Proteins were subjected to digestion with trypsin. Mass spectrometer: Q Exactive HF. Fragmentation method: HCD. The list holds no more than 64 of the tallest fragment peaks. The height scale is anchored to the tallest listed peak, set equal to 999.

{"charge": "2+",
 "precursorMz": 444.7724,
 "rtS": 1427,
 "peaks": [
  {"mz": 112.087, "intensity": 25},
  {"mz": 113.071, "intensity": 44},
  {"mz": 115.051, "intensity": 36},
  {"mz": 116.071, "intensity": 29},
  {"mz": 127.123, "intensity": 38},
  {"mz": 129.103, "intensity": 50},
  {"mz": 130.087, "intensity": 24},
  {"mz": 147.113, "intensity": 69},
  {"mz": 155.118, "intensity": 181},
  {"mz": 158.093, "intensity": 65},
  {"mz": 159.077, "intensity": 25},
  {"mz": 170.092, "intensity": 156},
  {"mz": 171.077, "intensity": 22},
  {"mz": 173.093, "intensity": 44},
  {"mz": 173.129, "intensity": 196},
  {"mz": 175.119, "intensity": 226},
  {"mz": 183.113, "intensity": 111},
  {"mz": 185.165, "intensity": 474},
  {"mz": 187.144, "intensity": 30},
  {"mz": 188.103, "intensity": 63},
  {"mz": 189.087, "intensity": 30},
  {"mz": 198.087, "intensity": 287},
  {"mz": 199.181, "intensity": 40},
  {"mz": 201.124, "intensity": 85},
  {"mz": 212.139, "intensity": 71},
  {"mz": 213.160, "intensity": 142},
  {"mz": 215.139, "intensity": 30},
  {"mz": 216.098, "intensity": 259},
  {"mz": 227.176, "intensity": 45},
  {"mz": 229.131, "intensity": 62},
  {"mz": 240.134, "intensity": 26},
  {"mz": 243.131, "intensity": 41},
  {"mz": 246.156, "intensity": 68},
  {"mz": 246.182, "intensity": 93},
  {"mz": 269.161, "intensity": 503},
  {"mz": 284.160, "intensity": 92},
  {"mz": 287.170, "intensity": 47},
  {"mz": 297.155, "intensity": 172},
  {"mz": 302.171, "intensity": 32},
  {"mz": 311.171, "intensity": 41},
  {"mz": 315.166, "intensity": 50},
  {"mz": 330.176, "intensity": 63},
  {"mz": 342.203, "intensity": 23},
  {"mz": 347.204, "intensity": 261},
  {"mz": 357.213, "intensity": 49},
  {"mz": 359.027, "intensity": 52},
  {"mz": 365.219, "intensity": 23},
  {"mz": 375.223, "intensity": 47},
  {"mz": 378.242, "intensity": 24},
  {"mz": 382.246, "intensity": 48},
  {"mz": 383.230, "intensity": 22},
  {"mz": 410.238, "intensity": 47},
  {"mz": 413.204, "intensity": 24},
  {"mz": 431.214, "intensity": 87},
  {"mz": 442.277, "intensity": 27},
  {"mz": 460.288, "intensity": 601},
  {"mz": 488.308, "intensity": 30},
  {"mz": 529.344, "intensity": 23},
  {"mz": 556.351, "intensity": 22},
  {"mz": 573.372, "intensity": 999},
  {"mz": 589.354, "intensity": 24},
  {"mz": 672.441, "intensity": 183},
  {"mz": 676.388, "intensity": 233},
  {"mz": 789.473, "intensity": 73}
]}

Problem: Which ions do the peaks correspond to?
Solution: 147.113 (y1), 246.182 (y2), 375.223 (y3), 488.308 (y4), 589.354 (y5), 676.388 (y6), 789.473 (y7), 213.160 (b2), 129.103 (y1-H2O), 130.087 (y1-NH3), 357.213 (y3-H2O), 383.230 (b4-H2O), 185.165 (a2)

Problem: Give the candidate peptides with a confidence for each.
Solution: VLSTIEVK - firm
Probable second peptide in the scan: GGTVLLTAR, charge 2, m/z 444.27; its peaks: 115.051 (b2), 175.119 (y1), 216.098 (b3), 246.156 (y2), 315.166 (b4), 347.204 (y3), 460.288 (y4), 573.372 (y5), 672.441 (y6)